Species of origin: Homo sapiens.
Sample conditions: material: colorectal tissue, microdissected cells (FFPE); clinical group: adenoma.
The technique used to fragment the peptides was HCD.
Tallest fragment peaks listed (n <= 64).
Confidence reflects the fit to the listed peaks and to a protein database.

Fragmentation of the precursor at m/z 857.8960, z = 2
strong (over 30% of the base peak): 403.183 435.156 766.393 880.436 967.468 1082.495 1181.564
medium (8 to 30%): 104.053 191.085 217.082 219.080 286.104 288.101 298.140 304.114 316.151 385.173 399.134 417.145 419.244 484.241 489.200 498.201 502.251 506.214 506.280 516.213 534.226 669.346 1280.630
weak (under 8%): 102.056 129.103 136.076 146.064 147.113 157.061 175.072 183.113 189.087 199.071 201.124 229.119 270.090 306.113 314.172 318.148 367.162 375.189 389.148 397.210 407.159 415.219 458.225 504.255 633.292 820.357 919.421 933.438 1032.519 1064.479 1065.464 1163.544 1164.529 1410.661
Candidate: MSSEVVDSNPYSRLM (confident)
Mods: none
Precursor mass error: +4.2 ppm
Matched intensity: 85%
Bond coverage: 11 of 14
From protein: Ubiquitin-like modifier-activating enzyme 5 (UBA5, Q9GZZ9)
Protein positions: 43-57
Protein's organism: Homo sapiens
Order taken from the database: M1-S2, R13-M15
What each peak is: imm(E) 102.056, imm(M) 104.053, imm(Y) 136.076, SS-H2O internal 157.061, SS internal 175.072, SE-CO internal 189.087, a2 191.085, SE-H2O internal 199.071, EV-CO internal 201.124, SE internal 217.082, b2 219.080, EV internal 229.119, SSE-H2O internal 286.104, b3-H2O 288.101, SEV-H2O internal 298.140, SSE internal 304.114, b3 306.113, VVD internal 314.172, SEV internal 316.151, SSEV internal 403.183, a4 407.159, SEVV internal 415.219, b4-H2O 417.145, y3 419.244, b4 435.156, y8 2+ 484.241, PYSR internal 504.255, y4 506.280, b5-H2O 516.213, b5 534.226, b6 633.292, y5 669.346, y6 766.393, y7 880.436, y8 967.468, y9-H2O 1064.479, y9-NH3 1065.464, y9 1082.495, y10-H2O 1163.544, y10-NH3 1164.529, y10 1181.564, y11 1280.630